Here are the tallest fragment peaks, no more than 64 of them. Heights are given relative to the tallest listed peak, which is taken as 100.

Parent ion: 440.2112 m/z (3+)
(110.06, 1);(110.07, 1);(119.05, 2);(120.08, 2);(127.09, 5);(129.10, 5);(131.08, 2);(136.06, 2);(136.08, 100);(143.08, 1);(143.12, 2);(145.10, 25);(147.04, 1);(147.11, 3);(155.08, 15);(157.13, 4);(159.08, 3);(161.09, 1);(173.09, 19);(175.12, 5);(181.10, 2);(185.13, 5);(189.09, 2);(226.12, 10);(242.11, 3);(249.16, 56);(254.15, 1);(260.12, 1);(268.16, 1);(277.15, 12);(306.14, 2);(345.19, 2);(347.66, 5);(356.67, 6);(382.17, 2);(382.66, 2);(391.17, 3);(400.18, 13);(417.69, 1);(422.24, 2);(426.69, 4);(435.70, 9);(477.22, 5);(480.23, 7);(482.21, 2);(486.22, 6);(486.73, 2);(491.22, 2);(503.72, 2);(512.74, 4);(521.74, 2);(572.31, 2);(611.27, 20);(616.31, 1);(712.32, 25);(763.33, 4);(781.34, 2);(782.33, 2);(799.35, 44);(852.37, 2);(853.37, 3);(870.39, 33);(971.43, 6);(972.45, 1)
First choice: YLATASTMD(-h2o)HAR - 0.85
PTMs: dehydration on D9; Mass error: -1.4 ppm; Explained intensity: 86%; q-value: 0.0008
Peak annotations:
(110.06, 1) <none>;(110.07, 1) <immonium H>;(119.05, 2) <none>;(120.08, 2) <none>;(127.09, 5) <none>;(129.10, 5) <none>;(131.08, 2) <int(AS-CO)>;(136.06, 2) <none>;(136.08, 100) <immonium Y>;(143.08, 1) <none>;(143.12, 2) <none>;(145.10, 25) <int(AT-CO)>;(147.04, 1) <none>;(147.11, 3) <none>;(155.08, 15) <int(AT-H2O)>;(157.13, 4) <int(LA-CO)>;(159.08, 3) <int(AS)>;(161.09, 1) <int(ST-CO)>;(173.09, 19) <int(AT)>;(175.12, 5) <y1>;(181.10, 2) <none>;(185.13, 5) <int(LA)>;(189.09, 2) <int(ST)>;(226.12, 10) <none>;(242.11, 3) <int(TAS-H2O)>;(249.16, 56) <a2>;(254.15, 1) <none>;(260.12, 1) <int(TAS)>;(268.16, 1) <none>;(277.15, 12) <b2>;(306.14, 2) <y5^2+>;(345.19, 2) <none>;(347.66, 5) <y6-H2O^2+>;(356.67, 6) <y6^2+>;(382.17, 2) <none>;(382.66, 2) <none>;(391.17, 3) <y7-H2O^2+>;(400.18, 13) <y7^2+>;(417.69, 1) <none>;(422.24, 2) <none>;(426.69, 4) <y8-H2O^2+>;(435.70, 9) <y8^2+>;(477.22, 5) <y9-H2O^2+>;(480.23, 7) <y4>;(482.21, 2) <none>;(486.22, 6) <y9^2+>;(486.73, 2) <none>;(491.22, 2) <none>;(503.72, 2) <none>;(512.74, 4) <y10-H2O^2+>;(521.74, 2) <y10^2+>;(572.31, 2) <none>;(611.27, 20) <y5>;(616.31, 1) <none>;(712.32, 25) <y6>;(763.33, 4) <none>;(781.34, 2) <y7-H2O>;(782.33, 2) <none>;(799.35, 44) <y7>;(852.37, 2) <y8-H2O>;(853.37, 3) <none>;(870.39, 33) <y8>;(971.43, 6) <y9>;(972.45, 1) <none>

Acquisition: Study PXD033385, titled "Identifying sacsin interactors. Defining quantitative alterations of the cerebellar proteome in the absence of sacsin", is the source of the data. Organisms in this study: Homo sapiens and Mus musculus. Conditions of this sample: strain: C57BL/6; material: cerebellum; genotype: wild type; extract: whole tissue lysate (8 M urea); method: Orbitrap Exploris 480. The digest was prepared with trypsin. Which fragmentation method? HCD.